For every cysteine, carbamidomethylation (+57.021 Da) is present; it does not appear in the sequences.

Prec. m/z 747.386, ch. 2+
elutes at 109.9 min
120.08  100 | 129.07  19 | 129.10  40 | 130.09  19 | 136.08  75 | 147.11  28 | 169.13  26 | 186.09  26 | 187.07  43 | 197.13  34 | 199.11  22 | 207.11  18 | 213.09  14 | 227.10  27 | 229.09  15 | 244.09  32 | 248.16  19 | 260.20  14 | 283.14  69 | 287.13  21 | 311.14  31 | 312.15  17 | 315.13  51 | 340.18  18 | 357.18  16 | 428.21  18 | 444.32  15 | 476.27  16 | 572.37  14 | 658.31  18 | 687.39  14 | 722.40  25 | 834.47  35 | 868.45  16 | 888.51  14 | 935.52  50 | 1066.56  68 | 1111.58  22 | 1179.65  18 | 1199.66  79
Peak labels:
147.11 y1
260.20 y2
444.32 y4
572.37 y5
834.47 y7
935.52 y8
1066.56 y9
1179.65 y10
129.07 b2
186.09 b3
315.13 b4
428.21 b5
129.10 y1-H2O
130.09 y1-NH3
287.13 a4
187.07 int(GE)
244.09 int(DQ)
357.18 int(DQL)
120.08 imm F
Putative peptide: AGGEIMTFDQLALK [near certain, 99%]
Modified residues: none
Share of listed intensity explained: 52%
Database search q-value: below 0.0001
Order taken from the database: A1-G2, F8-D9, L11-A12

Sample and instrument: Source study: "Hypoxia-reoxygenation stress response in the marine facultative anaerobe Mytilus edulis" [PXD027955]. Species sampled: Mytilus edulis. Sample details: material: digestive gland mitochondria; extract: phosphoprotein enrichment; treatment: hypoxia-reoxygenation (10 min anoxia, 15 min reoxygenation). The proteins had been digested by trypsin. The instrument in this experiment was Q Exactive.